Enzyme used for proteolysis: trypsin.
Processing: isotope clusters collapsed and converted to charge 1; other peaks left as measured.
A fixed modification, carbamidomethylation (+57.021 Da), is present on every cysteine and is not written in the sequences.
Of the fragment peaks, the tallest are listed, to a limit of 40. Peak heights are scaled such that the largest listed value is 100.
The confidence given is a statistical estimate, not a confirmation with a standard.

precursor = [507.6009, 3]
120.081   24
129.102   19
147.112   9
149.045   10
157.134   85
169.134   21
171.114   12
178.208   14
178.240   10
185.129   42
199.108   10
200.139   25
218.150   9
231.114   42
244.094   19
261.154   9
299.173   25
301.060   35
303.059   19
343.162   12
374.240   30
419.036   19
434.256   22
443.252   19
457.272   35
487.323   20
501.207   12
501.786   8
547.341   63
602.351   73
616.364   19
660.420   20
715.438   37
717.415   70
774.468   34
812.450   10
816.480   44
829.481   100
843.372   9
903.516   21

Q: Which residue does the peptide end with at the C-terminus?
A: Lysine, K.

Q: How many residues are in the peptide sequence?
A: 12 amino acid residues.

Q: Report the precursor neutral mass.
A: A neutral mass of 1519.781 Da follows from (m/z − 1.00728) × 3.

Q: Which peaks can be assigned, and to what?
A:
m/z 147.112: y1 +K
m/z 434.256: y3 +MR
m/z 547.341: y4 +I
m/z 660.420: y5 +I
m/z 774.468: y6 +N
m/z 903.516: y7 +E
m/z 501.786: y8++ +V
m/z 129.102: y1-H2O
m/z 443.252: y7-H2O++
m/z 501.207: b4-H2O
m/z 843.372: b7-H2O
m/z 343.162: internal-NEV
m/z 120.081: imm(F)

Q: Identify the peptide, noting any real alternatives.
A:
1. QFNEVENIIMRK, 0.99

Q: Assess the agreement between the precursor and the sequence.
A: Error in ppm: -0.5 (calculated m/z 507.6012).

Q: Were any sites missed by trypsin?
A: Yes; the enzyme missed 1, after R11.